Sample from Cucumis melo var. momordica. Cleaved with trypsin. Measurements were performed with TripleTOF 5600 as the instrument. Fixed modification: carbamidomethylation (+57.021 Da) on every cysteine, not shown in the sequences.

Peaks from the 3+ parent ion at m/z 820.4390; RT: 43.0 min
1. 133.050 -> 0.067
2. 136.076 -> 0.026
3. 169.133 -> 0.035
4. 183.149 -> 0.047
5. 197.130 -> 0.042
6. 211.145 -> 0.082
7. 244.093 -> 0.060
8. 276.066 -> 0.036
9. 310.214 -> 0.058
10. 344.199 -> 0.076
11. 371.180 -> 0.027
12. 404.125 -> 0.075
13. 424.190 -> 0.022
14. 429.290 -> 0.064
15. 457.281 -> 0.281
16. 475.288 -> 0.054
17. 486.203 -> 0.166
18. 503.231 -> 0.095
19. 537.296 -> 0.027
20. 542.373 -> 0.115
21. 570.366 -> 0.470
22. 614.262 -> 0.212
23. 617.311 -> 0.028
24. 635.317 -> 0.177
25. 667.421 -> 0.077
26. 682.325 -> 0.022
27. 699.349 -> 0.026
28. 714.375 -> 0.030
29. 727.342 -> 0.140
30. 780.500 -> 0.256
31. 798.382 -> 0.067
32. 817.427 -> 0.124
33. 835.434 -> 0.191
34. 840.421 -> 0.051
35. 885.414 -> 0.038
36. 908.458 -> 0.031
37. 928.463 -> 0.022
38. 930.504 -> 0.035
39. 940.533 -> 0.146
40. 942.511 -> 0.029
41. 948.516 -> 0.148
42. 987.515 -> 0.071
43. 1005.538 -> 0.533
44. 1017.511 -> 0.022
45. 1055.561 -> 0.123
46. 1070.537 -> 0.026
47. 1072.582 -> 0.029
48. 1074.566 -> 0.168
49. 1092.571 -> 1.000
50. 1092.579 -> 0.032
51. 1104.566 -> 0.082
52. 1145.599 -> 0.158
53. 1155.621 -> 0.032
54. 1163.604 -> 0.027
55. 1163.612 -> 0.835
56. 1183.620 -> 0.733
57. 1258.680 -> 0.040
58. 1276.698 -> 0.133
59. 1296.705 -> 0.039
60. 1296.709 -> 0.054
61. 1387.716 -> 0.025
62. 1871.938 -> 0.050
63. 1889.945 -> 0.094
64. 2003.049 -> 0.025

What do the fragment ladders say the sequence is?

The neutral mass of the precursor (m/z 820.4390, 3+) is 2458.295 Da.

Reading the y ions from the C-terminus, with water plus a proton (19.018) as the start:
y 475.288: +456.270 = residues left unassigned
y 635.317: +160.029 = C(+57.02)
y 835.434: +200.117 = a gap, perhaps L/I + S, or T + V
y 948.516: +113.082 = L/I
y 1005.538: +57.022 = G
y 1092.571: +87.033 = S
y 1163.612: +71.041 = A
y 1276.698: +113.086 = L/I
y 1889.945: +613.247 = residues left unassigned
y 2003.049: +113.104 = L/I
Last y -> MH+ (whole peptide): 456.25 = residues left unassigned

Take a proton (1.007) as the start and read the b series from the N-terminus:
b2 211.145: +210.138 = a gap, perhaps L/I + P
b3 310.214: +99.069 = V
b4 457.281: +147.067 = F
b5 570.366: +113.085 = L/I
b6 667.421: +97.055 = P
b7 780.500: +113.079 = L/I
b8 940.533: +160.033 = C(+57.02)
b9 1055.561: +115.028 = D
b10 1183.620: +128.059 = Q
b11 1296.705: +113.085 = L/I

What the steps support is <210.138>VFLPLCDQLASGL<200.117>C<456.270>; they leave the rest open. Leu and Ile weigh the same, so both are written L.

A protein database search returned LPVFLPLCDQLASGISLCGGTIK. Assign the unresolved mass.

LP weighs 210.137, for the gap of 210.138.
SL weighs 200.116, for the gap of 200.117.
GGTIK weighs 456.270, for the gap of 456.270.
The whole peptide comes to 2458.296 Da, against 2458.295 measured.

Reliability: 99%
Interpreted peaks: 475.288 (y5), 635.317 (y6), 835.434 (y8), 948.516 (y9), 1005.538 (y10), 1092.571 (y11), 1163.612 (y12), 1276.698 (y13), 840.421 (y16^2), 1889.945 (y18), 2003.049 (y19), 211.145 (b2), 310.214 (b3), 457.281 (b4), 570.366 (b5), 667.421 (b6), 780.500 (b7), 940.533 (b8), 1055.561 (b9), 1183.620 (b10), 1296.705 (b11), 617.311 (y6-H2O), 817.427 (y8-H2O), 930.504 (y9-H2O), 987.515 (y10-H2O), 1074.566 (y11-H2O), 1145.599 (y12-H2O), 1258.680 (y13-H2O), 1387.716 (y14-NH3), 1871.938 (y18-H2O), 183.149 (a2), 429.290 (a4), 542.373 (a5), 1155.621 (a10), 169.133 (int PV-CO), 197.130 (int PV), 244.093 (int DQ), 276.066 (int CD), 344.199 (int PVF), 404.125 (int CDQ), 486.203 (int PLCD), 614.262 (int PLCDQ), 727.342 (int PLCDQL)